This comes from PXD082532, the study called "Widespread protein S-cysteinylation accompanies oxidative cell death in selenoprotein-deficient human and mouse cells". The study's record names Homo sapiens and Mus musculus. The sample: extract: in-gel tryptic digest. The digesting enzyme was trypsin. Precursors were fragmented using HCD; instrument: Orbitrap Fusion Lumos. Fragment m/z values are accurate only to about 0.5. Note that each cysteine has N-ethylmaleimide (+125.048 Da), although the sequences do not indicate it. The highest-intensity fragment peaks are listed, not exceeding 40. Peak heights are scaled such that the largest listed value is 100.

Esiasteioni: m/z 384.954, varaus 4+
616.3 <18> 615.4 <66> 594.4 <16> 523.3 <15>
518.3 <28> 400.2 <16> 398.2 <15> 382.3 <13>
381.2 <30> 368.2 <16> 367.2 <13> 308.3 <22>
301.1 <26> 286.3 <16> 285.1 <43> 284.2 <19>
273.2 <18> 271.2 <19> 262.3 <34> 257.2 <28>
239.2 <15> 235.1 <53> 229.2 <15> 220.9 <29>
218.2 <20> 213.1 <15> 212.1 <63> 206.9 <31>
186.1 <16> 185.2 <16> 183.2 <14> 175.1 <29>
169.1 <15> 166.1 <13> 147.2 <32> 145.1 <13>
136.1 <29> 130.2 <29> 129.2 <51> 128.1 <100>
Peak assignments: 128.1 = a1 | 136.1 = imm. Y | 147.2 = y1 | 218.2 = y2 | 220.9 = b3 2+ | 271.2 = b4 2+ | 308.3 = y5 2+ | 381.2 = y3 | 518.3 = y4 | 523.3 = b4-H2O | 594.4 = b5-H2O | 615.4 = y5 | 616.3 = y5 M+1
Hits:
1) (ac)-LFHTAPNVPHYAK [70%]